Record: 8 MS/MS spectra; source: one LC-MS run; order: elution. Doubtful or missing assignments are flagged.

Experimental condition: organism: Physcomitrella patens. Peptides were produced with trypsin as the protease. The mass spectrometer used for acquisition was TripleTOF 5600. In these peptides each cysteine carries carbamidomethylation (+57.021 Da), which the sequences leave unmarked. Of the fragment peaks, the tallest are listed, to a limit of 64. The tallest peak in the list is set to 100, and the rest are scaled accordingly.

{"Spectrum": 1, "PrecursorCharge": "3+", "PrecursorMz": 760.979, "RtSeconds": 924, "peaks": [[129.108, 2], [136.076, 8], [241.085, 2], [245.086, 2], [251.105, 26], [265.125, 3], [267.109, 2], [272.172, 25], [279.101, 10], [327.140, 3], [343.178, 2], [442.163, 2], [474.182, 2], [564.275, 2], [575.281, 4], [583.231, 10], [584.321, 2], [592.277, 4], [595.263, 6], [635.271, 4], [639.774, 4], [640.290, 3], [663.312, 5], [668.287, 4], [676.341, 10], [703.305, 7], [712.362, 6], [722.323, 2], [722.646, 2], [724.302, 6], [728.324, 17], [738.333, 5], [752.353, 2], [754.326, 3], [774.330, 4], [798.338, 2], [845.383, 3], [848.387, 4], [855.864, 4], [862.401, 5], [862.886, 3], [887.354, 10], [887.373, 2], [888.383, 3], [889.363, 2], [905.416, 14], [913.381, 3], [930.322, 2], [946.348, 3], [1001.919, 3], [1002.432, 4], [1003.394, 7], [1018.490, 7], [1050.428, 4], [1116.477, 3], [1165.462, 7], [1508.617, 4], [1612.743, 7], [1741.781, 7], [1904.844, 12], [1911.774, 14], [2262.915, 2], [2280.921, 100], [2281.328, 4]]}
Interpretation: DYYEGERHDIGGDTSFS[+79.9663]PR
Estimated confidence: 85%
Other contenders: DYYEGERHDIGGDTS[+79.9663]FSPR, 10%; DYYEGERHDIGGDT[+79.9663]SFSPR, 5%
Mods: phosphorylation on S17
Elemental formula: C94H134N27O38P
Measured neutral mass: 2279.915 Da
Residues whose order the peaks leave open: D1-Y2, G5-R7, T14-S17, P18-R19
Explained peaks (best match): 136.076 is imm. Y; 251.105 is a2; 272.172 is y2; 279.101 is b2; 442.163 is b3; 583.231 is b9(2+); 639.774 is b10(2+); 668.287 is b11(2+); 676.341 is y6-H3PO4; 728.324 is parent-H3PO4(3+); 754.326 is y13-NH3(2+); 774.330 is y6; 848.387 is y8-H3PO4; 855.864 is y15(2+); 889.363 is y7; 905.416 is y9-H3PO4; 913.381 is b7; 946.348 is y8; 1001.919 is y17(2+); 1003.394 is y9; 1018.490 is y10-H3PO4; 1050.428 is b8; 1116.477 is y10; 1165.462 is b9; 1612.743 is y15-H3PO4; 1741.781 is y16-H3PO4; 1904.844 is y17-H3PO4; 1911.774 is b17-H3PO4; 2280.921 is parent

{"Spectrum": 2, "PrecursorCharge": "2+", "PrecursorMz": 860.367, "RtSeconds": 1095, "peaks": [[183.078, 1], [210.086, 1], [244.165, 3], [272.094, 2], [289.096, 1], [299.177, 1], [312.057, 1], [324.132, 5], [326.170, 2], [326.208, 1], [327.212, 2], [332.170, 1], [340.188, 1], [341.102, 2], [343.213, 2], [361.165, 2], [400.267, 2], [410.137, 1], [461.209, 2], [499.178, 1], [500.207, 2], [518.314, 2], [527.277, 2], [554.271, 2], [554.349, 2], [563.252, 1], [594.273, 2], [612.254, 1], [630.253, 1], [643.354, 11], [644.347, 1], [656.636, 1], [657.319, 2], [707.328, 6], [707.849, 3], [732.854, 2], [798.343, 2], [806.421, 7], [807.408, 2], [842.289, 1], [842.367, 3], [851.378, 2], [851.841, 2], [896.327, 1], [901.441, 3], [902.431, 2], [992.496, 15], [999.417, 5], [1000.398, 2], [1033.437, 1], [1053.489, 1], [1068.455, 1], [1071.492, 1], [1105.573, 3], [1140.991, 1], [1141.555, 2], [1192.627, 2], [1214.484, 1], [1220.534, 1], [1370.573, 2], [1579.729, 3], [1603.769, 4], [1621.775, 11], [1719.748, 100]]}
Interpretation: ASSS[+79.9663]DSIWYGADRPK
Estimated confidence: 30%
Other contenders: AS[+79.9663]SSDSIWYGADRPK, 25%; ASS[+79.9663]SDSIWYGADRPK, 20%; ASSSDS[+79.9663]IWYGADRPK, 5%
Measured neutral mass: 1718.719 Da
Explained peaks (best match): 244.165 is y2; 400.267 is y3; 643.354 is y6; 806.421 is y7; 851.378 is parent-H2O(2+); 896.327 is b8-H2O; 992.496 is y8; 1105.573 is y9; 1192.627 is y10; 1719.748 is parent

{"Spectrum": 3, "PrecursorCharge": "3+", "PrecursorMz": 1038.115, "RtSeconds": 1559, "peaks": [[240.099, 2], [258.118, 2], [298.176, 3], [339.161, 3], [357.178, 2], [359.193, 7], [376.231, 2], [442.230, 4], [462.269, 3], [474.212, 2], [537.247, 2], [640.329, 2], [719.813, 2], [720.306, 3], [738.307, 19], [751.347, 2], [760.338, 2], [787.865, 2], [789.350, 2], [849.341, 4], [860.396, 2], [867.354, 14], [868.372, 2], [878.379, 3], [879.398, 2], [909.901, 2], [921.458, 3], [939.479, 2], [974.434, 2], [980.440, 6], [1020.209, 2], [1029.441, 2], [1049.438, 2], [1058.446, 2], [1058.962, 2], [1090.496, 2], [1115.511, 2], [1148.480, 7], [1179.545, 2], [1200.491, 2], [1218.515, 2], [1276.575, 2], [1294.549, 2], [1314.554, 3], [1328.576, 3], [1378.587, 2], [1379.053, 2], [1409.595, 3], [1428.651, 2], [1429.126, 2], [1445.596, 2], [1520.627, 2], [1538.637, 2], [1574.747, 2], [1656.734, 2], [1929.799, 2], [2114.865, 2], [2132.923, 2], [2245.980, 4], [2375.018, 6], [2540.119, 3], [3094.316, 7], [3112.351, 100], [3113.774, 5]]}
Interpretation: EQVSEPHAPDQNLEEDEQGIEPTT[+79.9663]PDK
Estimated confidence: 98%
Mods: phosphorylation on T24
Elemental formula: C126H195N34O56P
Measured neutral mass: 3111.323 Da
Residues whose order the peaks leave open: E1-V3, S4-E5, P6-D10, N12-E14, Q18-G19, P22-T24, P25-K27
Explained peaks: 240.099 is b2-H2O; 339.161 is b3-H2O; 357.178 is b3; 359.193 is y3; 442.230 is y4-H3PO4; 640.329 is y6-H3PO4; 720.306 is y6-H2O; 738.307 is y6; 787.865 is b14(2+); 789.350 is b7-H2O; 849.341 is y7-H2O; 860.396 is b8-H2O; 867.354 is y7; 909.901 is b16(2+); 939.479 is y9-H3PO4; 974.434 is b17(2+); 980.440 is y8; 1029.441 is b18-H2O(2+); 1058.446 is b19-NH3(2+); 1090.496 is b10; 1148.480 is y10-NH3; 1218.515 is b11; 1276.575 is y11-H2O; 1294.549 is y11; 1314.554 is b12-H2O; 1328.576 is b24-H3PO4(2+); 1378.587 is y24(2+); 1409.595 is y12; 1428.651 is b13-NH3; 1520.627 is y13-H2O; 1538.637 is y13; 1574.747 is b14; 1929.799 is b17-H2O; 2114.865 is b19-H2O; 2132.923 is b19; 2245.980 is b20; 2375.018 is b21; 2540.119 is y22; 3112.351 is parent

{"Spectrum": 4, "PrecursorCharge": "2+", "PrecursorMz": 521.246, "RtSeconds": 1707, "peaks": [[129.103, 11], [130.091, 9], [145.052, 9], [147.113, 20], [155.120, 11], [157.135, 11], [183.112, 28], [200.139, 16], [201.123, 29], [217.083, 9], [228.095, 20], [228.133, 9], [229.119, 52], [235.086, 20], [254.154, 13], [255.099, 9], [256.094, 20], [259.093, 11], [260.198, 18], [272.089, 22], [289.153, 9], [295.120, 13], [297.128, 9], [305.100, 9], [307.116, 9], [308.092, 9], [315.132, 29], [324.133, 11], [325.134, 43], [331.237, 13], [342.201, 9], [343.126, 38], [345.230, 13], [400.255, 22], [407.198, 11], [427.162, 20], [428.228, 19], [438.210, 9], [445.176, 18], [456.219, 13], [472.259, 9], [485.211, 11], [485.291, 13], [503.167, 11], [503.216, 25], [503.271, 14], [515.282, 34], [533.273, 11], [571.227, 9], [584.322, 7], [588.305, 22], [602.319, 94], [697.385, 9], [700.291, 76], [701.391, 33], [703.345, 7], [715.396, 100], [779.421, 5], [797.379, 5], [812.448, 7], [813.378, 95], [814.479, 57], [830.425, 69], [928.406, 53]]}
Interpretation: IDISDS[+79.9663]ALK
Estimated confidence: 95%
Mods: phosphorylation on S6
Elemental formula: C41H73N10O19P
Measured neutral mass: 1040.477 Da
Residues whose order the peaks leave open: S4-S6
Explained peaks: 129.103 is y1-H2O; 147.113 is y1; 201.123 is a2; 229.119 is b2; 260.198 is y2; 331.237 is y3; 342.201 is b3; 400.255 is y4-H3PO4; 472.259 is parent-H3PO4(2+); 515.282 is y5-H3PO4; 602.319 is y6-H3PO4; 700.291 is y6; 715.396 is y7-H3PO4; 813.378 is y7; 830.425 is y8-H3PO4; 928.406 is y8

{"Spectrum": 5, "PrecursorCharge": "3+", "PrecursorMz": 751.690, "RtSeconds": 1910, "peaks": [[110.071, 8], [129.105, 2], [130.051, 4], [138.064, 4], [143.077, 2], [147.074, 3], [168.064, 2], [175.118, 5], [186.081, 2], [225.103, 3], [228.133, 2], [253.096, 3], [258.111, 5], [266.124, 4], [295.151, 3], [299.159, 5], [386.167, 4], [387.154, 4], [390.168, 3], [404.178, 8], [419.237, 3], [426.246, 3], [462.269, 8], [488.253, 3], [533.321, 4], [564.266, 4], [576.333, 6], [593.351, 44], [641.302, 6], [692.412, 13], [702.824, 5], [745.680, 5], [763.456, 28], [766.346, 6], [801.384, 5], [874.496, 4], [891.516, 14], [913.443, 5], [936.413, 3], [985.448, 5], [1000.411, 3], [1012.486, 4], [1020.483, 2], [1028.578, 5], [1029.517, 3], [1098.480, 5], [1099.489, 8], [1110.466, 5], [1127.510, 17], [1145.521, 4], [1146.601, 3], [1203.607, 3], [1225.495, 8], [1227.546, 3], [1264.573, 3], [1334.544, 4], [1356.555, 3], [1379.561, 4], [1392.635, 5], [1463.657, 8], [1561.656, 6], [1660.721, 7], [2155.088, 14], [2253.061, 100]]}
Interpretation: AADS[+79.9663]PARDFVDHQAVPLAHR
Estimated confidence: 90%
Mods: phosphorylation on S4
Elemental formula: C94H146N31O32P
Measured neutral mass: 2252.048 Da
Residues whose order the peaks leave open: A1-D3, S4-V10, P16-H19
Explained peaks: 110.071 is imm. H; 175.118 is y1; 253.096 is int. DH; 258.111 is b3; 266.124 is int. HQ; 295.151 is y2-NH3; 564.266 is b11-H3PO4(2+); 576.333 is y5-NH3; 593.351 is y5; 692.412 is y6; 745.680 is parent-H2O(3+); 763.456 is y7; 766.346 is b8-H3PO4; 874.496 is y8-NH3; 891.516 is y8; 1012.486 is b10-H3PO4; 1028.578 is y9; 1110.466 is b10; 1127.510 is b11-H3PO4; 1225.495 is b11; 1264.573 is b12-H3PO4; 1392.635 is b13-H3PO4; 1463.657 is b14-H3PO4; 1561.656 is b14; 1660.721 is b15; 2253.061 is parent

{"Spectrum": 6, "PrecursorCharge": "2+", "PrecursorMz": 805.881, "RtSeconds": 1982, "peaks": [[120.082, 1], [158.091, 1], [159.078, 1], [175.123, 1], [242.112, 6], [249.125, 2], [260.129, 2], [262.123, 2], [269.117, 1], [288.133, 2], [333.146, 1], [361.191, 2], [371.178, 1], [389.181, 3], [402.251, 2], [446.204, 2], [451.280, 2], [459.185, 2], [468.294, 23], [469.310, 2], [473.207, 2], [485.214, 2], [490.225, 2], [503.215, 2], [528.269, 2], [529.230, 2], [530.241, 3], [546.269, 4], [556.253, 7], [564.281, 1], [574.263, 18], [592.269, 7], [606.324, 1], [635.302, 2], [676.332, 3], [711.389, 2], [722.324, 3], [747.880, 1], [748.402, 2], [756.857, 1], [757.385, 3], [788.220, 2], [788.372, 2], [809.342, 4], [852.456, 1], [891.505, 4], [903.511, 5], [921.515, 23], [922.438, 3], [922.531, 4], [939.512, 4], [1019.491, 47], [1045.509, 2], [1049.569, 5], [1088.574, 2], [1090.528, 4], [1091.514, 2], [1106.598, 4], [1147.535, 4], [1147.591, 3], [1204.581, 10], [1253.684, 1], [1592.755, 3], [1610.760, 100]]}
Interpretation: TGTFGGAPLSSS[+79.9663]PPVR
Estimated confidence: 95%
Mods: phosphorylation on S12
Elemental formula: C67H108N19O25P
Measured neutral mass: 1609.747 Da
Residues whose order the peaks leave open: T1-G2, P13-R16
Explained peaks: 120.082 is imm. F; 158.091 is y1-NH3; 159.078 is b2; 242.112 is b3-H2O; 249.125 is int. TF; 260.129 is b3; 389.181 is b4-H2O; 446.204 is b5-H2O; 468.294 is y4; 503.215 is b6-H2O; 564.281 is a7; 574.263 is b7-H2O; 592.269 is b7; 635.302 is y5; 676.332 is y13(2+); 711.389 is y7-H3PO4; 722.324 is y6; 809.342 is y7; 921.515 is y9-H3PO4; 922.438 is y8; 1019.491 is y9; 1045.509 is b12-H3PO4; 1049.569 is y11-H3PO4; 1090.528 is y10; 1106.598 is y12-H3PO4; 1147.535 is y11; 1204.581 is y12; 1253.684 is y13-H3PO4; 1610.760 is parent

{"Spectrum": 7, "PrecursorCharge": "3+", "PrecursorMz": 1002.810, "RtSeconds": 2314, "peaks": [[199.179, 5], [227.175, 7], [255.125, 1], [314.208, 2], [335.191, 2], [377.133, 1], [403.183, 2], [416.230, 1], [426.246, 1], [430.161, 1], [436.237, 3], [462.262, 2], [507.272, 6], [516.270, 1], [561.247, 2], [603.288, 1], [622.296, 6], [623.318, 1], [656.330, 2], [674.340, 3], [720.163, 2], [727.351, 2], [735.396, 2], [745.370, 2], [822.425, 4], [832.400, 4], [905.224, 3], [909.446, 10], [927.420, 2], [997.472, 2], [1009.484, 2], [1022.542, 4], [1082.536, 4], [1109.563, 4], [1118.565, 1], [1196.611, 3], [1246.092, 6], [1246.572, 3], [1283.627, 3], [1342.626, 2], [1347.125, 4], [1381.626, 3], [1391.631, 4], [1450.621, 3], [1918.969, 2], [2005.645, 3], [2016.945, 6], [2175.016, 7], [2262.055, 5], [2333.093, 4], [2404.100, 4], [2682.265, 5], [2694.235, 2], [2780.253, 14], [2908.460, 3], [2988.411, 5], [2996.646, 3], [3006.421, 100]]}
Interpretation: IISSDSAASGTPVRVDS[+79.9663]SSSISSLDATTSK
Estimated confidence: 85%
Other contenders: IISSDSAASGTPVRVDSS[+79.9663]SSISSLDATTSK, 5%; IISSDSAASGT[+79.9663]PVRVDSSSSISSLDATTSK, 5%
Mods: phosphorylation on S17
Elemental formula: C119H205N34O54P
Measured neutral mass: 3005.408 Da
Residues whose order the peaks leave open: S4-D5, G10-T11, P12-D16, T28-K30
Explained peaks (best match): 199.179 is a2; 227.175 is b2; 314.208 is b3; 335.191 is y3; 377.133 is int. SSDS; 403.183 is int. ISSD; 436.237 is y4; 507.272 is y5; 516.270 is b5; 603.288 is b6; 622.296 is y6; 656.330 is b7-H2O; 674.340 is b7; 727.351 is b8-H2O; 735.396 is y7; 745.370 is b8; 822.425 is y8; 832.400 is b9; 909.446 is y9; 927.420 is y28(3+); 1022.542 is y10; 1082.536 is y22-H3PO4(2+); 1109.563 is y11; 1196.611 is y12; 1246.092 is y25(2+); 1283.627 is y13; 1347.125 is y27(2+); 1381.626 is y28-H2O(2+); 1450.621 is y14; 1918.969 is y19-H3PO4; 2016.945 is y19; 2175.016 is y21; 2262.055 is y22; 2333.093 is y23; 2404.100 is y24; 2682.265 is y28-H3PO4; 2780.253 is y28; 3006.421 is parent

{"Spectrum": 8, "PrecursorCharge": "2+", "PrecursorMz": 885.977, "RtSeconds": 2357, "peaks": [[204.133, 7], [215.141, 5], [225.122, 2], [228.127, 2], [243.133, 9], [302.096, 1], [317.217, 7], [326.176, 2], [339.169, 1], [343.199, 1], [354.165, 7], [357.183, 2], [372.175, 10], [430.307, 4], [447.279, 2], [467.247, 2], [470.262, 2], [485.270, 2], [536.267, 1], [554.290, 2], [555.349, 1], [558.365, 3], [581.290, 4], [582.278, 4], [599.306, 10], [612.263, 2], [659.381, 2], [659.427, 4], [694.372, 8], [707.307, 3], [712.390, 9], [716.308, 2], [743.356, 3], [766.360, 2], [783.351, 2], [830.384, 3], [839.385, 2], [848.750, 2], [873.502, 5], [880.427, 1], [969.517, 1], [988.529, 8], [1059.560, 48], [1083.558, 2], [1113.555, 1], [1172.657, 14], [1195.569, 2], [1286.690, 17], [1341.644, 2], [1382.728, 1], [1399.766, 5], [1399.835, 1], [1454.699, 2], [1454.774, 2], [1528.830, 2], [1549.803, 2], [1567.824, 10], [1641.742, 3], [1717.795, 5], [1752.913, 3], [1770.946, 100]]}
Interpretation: ELELNIADDVTQLIGK
Estimated confidence: 99%
Mods: none
Elemental formula: C77H131N19O28
Measured neutral mass: 1769.939 Da
Residues whose order the peaks leave open: E1-L2, D9-T11, G15-K16
Explained peaks: 204.133 is y2; 215.141 is a2; 225.122 is b2-H2O; 243.133 is b2; 302.096 is int. ADD; 317.217 is y3; 343.199 is int. TQL; 354.165 is b3-H2O; 372.175 is b3; 430.307 is y4; 467.247 is b4-H2O; 470.262 is int. LELN; 485.270 is b4; 558.365 is y5; 581.290 is b5-H2O; 582.278 is b5-NH3; 599.306 is b5; 694.372 is b6-H2O; 712.390 is b6; 873.502 is y8; 880.427 is b8-H2O; 988.529 is y9; 1059.560 is y10; 1172.657 is y11; 1195.569 is b11-H2O; 1286.690 is y12; 1341.644 is b12; 1382.728 is y13-NH3; 1399.766 is y13; 1528.830 is y14; 1549.803 is b14-H2O; 1567.824 is b14; 1770.946 is parent